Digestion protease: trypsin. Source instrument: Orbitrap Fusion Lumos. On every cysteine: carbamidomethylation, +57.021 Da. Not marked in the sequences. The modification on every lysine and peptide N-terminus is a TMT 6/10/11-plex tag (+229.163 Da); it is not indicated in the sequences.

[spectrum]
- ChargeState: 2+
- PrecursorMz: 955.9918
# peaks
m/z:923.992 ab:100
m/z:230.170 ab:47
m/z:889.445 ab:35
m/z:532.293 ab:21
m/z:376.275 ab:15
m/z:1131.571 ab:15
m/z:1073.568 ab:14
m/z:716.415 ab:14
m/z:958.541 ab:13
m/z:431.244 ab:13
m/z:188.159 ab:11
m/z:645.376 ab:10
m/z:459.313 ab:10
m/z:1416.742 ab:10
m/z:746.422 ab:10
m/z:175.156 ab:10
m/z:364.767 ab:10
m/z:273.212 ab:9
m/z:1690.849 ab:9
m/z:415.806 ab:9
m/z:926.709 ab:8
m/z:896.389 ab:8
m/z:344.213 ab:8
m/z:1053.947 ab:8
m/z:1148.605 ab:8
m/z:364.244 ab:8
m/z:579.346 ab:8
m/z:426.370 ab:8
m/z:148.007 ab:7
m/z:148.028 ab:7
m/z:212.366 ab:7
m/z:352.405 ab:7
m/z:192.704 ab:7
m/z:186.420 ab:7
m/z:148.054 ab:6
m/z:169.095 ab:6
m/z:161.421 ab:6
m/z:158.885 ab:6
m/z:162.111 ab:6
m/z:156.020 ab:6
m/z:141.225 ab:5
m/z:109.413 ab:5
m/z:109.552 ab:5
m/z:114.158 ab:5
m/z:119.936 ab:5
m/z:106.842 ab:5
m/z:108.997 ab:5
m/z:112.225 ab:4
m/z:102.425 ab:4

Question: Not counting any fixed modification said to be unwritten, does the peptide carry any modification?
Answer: Yes; oxidation on M11.

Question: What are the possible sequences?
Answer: NSTIEDLEQEM[+15.9949]K (confidence 99%)

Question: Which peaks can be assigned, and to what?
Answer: 230.170 -> whole tag, 344.213 -> b1, 376.275 -> y1, 431.244 -> b2, 459.313 -> y2-CH4SO, 532.293 -> b3, 645.376 -> b4, 716.415 -> y4-CH4SO, 889.445 -> b6, 923.992 -> prec-CH4SO 2+, 958.541 -> y6-CH4SO, 1073.568 -> y7-CH4SO, 1131.571 -> b8, 1416.742 -> y10-CH4SO